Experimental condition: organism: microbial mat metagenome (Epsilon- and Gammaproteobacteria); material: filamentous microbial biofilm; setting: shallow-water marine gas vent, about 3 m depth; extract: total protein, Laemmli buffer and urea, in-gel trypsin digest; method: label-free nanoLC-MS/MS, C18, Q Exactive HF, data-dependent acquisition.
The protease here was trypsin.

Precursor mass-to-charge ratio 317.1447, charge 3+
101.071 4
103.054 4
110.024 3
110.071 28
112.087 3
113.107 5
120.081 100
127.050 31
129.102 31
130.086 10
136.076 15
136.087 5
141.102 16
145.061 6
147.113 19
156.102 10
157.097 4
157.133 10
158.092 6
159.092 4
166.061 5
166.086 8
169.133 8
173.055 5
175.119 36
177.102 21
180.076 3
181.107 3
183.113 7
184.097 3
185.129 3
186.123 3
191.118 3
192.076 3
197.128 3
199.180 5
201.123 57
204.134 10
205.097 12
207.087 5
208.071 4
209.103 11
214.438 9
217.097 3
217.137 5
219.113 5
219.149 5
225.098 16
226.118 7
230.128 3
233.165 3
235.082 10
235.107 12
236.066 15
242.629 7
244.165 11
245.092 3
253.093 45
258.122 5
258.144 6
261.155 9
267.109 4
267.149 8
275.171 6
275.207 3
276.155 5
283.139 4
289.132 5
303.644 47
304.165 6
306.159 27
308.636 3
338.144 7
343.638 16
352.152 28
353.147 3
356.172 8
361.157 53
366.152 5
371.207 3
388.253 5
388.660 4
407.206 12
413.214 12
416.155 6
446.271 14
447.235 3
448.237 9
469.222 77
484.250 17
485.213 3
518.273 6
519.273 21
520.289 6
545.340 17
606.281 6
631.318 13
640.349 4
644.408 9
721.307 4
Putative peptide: DIDHYMR (prob. 98%)
Modified residues: none
Calculated monoisotopic mass: 948.4124 Da
Mass error: -0.1 ppm
Matched intensity: 33%
Backbone bonds with an ion: 5 of 6
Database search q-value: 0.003
Neutral mass: 948.412 Da
Annotated peaks:
110.071 → Imm-H
112.087 → Imm-R-NH3
136.076 → Imm-Y
158.092 → y1-NH3+
175.119 → y1+
201.123 → a2+
289.132 → y2-NH3+
303.644 → y4++
306.159 → y2+
352.152 → y5-H2O++
361.157 → y5++
416.155 → int. DHY
469.222 → y3+
606.281 → y4+
721.307 → y5+